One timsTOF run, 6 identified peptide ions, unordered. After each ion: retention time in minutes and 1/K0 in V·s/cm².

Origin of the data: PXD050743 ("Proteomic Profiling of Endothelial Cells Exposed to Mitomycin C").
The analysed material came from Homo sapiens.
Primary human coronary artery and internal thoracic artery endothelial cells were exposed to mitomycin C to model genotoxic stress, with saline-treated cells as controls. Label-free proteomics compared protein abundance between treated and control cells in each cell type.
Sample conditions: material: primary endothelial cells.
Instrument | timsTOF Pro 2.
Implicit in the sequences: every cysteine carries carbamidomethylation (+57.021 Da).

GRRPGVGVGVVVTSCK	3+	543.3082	14.8	0.772
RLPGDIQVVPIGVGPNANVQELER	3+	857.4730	49.1	0.963
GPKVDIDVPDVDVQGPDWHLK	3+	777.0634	45.5	0.990
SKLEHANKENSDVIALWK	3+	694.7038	24.4	0.900
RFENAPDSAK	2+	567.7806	7.1	0.901
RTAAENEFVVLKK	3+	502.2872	18.4	0.819